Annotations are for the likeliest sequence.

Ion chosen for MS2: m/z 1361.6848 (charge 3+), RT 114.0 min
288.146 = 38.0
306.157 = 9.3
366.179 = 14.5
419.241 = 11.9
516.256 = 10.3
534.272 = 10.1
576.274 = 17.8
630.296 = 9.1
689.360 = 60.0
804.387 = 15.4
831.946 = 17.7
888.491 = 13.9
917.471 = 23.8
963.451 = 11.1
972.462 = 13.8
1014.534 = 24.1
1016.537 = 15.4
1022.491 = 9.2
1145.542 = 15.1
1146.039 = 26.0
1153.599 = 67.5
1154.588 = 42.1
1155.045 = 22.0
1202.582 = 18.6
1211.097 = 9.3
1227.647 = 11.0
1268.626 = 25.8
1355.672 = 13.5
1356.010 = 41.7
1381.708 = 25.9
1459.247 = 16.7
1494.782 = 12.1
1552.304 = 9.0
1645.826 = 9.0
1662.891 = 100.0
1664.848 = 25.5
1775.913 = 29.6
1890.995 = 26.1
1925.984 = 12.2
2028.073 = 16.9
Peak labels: 576.274 -> y5, 689.360 -> y6 +I, 804.387 -> y7 +D, 917.471 -> y8 +L, 1016.537 -> y9 +V, 1153.599 -> y10 +H, 1268.626 -> y11 +D, 1381.708 -> y12 +I, 1494.782 -> y13 +I, 1662.891 -> y15 +PA, 831.946 -> y15 2+, 888.491 -> y16 2+ +L, 1890.995 -> y17 +D, 2028.073 -> y18 +H, 1014.534 -> y18 2+, 1227.647 -> y22 2+, 1459.247 -> y26 2+, 1775.913 -> y30 2+, 306.157 -> b3 +HPA, 419.241 -> b4 +L, 1211.097 -> b20 2+, 288.146 -> b3-H2O, 516.256 -> b5-NH3, 630.296 -> b6-H2O, 963.451 -> b8-H2O, 1145.542 -> b19-H2O 2+, 1146.039 -> b19-NH3 2+, 1202.582 -> b20-NH3 2+, 1355.672 -> precursor-H2O 3+, 1356.010 -> precursor-NH3 3+, 366.179 -> int. LHD, 534.272 -> int. K(+57.02)FSN
Leading candidate: HPALNDFWK(+57.02)FSNDEIALHDLPAIIDHVLDISGQER, 0.70; else another sequence or form, 0.30
Measured neutral mass: 4082.033 Da

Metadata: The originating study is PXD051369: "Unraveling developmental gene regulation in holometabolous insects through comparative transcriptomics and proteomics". This one is from Bombyx mori. Cryo-milled whole animals lysed in LDS/DTT, short NuPAGE gel run, in-gel trypsin digestion, C18 StageTips; 50 cm C18 nanoLC, Orbitrap Exploris 480, positive mode, top-20 DDA; MaxQuant LFQ. Experimental condition: material: whole animal; time: egg, freshly laid (white); stage: egg. The peptides result from digestion with trypsin. Instrument: Orbitrap Exploris 480; fragmentation: HCD.